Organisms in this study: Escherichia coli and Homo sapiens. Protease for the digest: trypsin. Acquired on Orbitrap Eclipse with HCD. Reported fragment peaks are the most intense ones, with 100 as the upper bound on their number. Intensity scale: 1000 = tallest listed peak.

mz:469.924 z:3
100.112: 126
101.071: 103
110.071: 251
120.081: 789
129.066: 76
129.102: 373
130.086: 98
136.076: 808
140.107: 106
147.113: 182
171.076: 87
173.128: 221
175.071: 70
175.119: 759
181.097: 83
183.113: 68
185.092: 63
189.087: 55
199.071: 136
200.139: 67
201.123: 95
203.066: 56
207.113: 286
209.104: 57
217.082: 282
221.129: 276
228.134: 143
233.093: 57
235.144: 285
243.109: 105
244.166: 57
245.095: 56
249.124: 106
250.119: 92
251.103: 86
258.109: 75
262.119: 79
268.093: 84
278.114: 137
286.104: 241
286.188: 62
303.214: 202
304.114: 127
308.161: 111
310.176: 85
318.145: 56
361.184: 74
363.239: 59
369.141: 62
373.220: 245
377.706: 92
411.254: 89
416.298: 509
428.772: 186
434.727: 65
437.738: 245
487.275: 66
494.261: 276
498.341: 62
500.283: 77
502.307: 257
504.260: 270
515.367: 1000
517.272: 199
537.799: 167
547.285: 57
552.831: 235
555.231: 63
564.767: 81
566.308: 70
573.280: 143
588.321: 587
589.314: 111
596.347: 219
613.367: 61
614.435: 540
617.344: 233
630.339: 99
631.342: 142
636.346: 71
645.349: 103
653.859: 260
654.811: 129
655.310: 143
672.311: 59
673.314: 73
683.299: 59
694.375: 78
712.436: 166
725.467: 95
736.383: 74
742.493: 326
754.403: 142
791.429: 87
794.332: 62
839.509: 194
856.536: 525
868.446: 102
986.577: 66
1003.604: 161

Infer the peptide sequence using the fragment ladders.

The neutral mass is 1406.750 Da for the 3+ precursor at m/z 469.924.

y series read C-terminus first; origin at water plus a proton (19.018):
y1 175.119: +156.101 = R
y2 303.214: +128.095 = K
y3 416.298: +113.084 = L/I
y4 515.367: +99.069 = V
y5 614.435: +99.068 = V
y6 742.493: +128.058 = Q
y7 856.536: +114.043 = N
y8 1003.604: +147.068 = F
From the final y ion to the full peptide (MH+): 404.15 = residues left unassigned

The b-ion series, read from the N-terminus, with a start of 1.007 (one proton):
b2 217.082: +216.075 = tentatively D + T, or E + S, order unknown
b3 304.114: +87.032 = S
b 794.332: +490.218 = residues left unassigned

Between the cleavages of b 304.114 and y 1003.604, by the precursor mass: 101.05 = T

These steps get as far as [gap 216.075]STFNQVVLKR, leaving the gaps open. Any L could be I.

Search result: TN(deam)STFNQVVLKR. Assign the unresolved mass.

216.075 = TN(deam) (calculated 216.075)
Peptide mass: 1406.752 Da (calculated).

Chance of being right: 0.99
Fragment matches: imm Q at 101.071 | imm F at 120.081 | int. N(deam)S-CO at 175.071 | y1 at 175.119 | a2 at 189.087 | b2-H2O at 199.071 | y3-NH3++ at 200.139 | int. N(deam)S at 203.066 | b2 at 217.082 | int. TF-CO at 221.129 | int. QV at 228.134 | int. NQ at 243.109 | int. TF at 249.124 | int. FN at 262.119 | b3-H2O at 286.104 | y2-NH3 at 286.188 | y2 at 303.214 | b3 at 304.114 | y6-NH3++ at 363.239 | y3 at 416.298 | y7++ at 428.772 | y4-NH3 at 498.341 | y8++ at 502.307 | y4 at 515.367 | y9++ at 552.831 | y10++ at 596.347 | y5 at 614.435 | y11-NH3++ at 645.349 | y11++ at 653.859 | y6-NH3 at 725.467 | y6 at 742.493 | b7 at 794.332 | y7-NH3 at 839.509 | y7 at 856.536 | y8-NH3 at 986.577 | y8 at 1003.604